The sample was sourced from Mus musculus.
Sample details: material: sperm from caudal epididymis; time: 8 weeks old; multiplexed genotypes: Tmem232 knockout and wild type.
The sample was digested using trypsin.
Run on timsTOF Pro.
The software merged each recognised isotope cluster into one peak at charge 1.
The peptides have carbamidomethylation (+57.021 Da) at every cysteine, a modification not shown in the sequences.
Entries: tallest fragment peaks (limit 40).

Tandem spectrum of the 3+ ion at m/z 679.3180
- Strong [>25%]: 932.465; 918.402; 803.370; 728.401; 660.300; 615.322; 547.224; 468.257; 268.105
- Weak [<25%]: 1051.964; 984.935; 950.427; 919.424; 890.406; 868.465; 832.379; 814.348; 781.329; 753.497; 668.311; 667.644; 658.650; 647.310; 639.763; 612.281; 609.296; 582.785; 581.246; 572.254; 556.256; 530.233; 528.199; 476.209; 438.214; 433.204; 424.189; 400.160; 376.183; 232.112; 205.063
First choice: FHDFLGNSWGM[+15.9949]LFSHPK
How sure: high, 90%
PTMs: oxidation on M11; Formula: C96H130N24O24S; Mass error: -4.4 ppm; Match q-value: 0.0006; From protein: Peroxiredoxin-6 (Prdx6b, Q8BG37); Residues: 25-41; Species: Mus musculus
Fragment matches: y4 468.257; y5 615.322; y6 728.401; y8 932.465; b3 400.160; b4 547.224; b5 660.300; b8 918.402; b10^2 581.246; y8-CH4SO 868.465; b7-NH3 814.348; b10-H2O^2 572.254; a8 890.406; int(GM[+15.9949]) 205.063; int(DFL) 376.183; int(DFLG) 433.204